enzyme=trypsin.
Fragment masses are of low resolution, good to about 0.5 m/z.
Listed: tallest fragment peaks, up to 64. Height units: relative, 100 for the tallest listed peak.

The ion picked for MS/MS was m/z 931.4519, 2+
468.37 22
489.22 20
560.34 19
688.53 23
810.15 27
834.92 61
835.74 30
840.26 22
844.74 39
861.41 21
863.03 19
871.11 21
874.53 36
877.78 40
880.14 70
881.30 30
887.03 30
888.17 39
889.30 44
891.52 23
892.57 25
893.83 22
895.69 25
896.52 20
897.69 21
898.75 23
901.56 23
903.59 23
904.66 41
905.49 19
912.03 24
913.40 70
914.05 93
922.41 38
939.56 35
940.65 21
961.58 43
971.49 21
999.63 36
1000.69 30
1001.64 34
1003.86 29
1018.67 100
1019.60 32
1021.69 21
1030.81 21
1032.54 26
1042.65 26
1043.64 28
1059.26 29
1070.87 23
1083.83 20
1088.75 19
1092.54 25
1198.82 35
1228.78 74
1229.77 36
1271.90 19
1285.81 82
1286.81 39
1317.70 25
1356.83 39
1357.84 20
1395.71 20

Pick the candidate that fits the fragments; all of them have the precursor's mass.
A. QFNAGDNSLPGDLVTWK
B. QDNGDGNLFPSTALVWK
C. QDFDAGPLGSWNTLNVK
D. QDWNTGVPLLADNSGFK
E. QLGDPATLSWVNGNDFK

Selected: C, QDFDAGPLGSWNTLNVK. Series b and y, matched ions: 1 for A, 4 for B, 10 for C, 2 for D and 0 for E.

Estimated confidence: confident, 99%
What each peak is: b4-NH3 (489.22); b5-NH3 (560.34); y6 (688.53); y15++ (810.15); y7 (874.53); b9 (901.56); prec-H2O++ (922.41); y8 (961.58); b10-NH3 (971.49); y9 (1018.67); y9 isotope (1019.60); y11 (1228.78); y11 isotope (1229.77); y12 (1285.81); y12 isotope (1286.81); y13 (1356.83); y13 isotope (1357.84)